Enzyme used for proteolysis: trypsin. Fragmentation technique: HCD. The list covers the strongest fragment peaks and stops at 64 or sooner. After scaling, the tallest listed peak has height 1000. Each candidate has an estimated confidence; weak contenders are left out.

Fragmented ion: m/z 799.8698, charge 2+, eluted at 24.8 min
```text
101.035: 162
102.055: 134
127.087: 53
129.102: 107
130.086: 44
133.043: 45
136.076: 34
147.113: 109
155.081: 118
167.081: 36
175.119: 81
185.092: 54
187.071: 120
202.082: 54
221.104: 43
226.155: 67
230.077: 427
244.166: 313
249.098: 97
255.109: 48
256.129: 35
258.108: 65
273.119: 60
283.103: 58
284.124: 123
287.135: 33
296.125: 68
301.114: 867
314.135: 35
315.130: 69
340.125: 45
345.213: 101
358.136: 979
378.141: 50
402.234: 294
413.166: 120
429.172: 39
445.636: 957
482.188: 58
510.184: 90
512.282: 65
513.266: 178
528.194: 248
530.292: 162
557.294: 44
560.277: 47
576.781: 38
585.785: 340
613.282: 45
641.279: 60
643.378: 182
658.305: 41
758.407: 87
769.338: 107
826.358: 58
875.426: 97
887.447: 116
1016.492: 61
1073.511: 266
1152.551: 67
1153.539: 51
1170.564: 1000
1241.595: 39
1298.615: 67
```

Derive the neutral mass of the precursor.
It comes to 1597.725 Da, via (m/z − 1.00728) × 2.

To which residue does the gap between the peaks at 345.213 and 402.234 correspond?
The spacing of 57.021 matches glycine (G), whose residue mass is 57.021.

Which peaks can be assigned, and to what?
ion	m/z
b1	101.035
E immonium	102.055
int. PG-CO	127.087
y1-H2O	129.102
y1-NH3	130.086
y1	147.113
int. PG	155.081
int. GE	187.071
a2	202.082
b2	230.077
int. GPT	256.129
int. EAG	258.108
a3	273.119
b3-H2O	283.103
int. PGE	284.124
b3	301.114
b4-H2O	340.125
y3	345.213
b4	358.136
y4	402.234
int. PGEE	413.166
b5	429.172
y5-H2O	512.282
y5-NH3	513.266
int. PGEED	528.194
y5	530.292
y11-H2O++	576.781
y11++	585.785
int. PGEEDI	641.279
y6	643.378
y7	758.407
y8	887.447
y9	1016.492
y10	1073.511
y11-H2O	1152.551
y11-NH3	1153.539
y11	1170.564
y12	1241.595
y13	1298.615

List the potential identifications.
[Carbamyl]-GEAGAPGEEDIQGPTK
How sure: strong

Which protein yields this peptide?
Secretogranin-1 (CHGB, P05060), residues 102 to 117.

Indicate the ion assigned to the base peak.
Ion: y11. m/z: 1170.564. Corresponds to the last 11 residues (PGEEDIQGPTK), charge 1+.

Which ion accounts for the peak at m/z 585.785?
mz=585.785; ion=y11++; description=the last 11 residues (PGEEDIQGPTK), charge 2+

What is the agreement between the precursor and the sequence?
From the calculated m/z, 799.8683, an error of +1.9 ppm follows.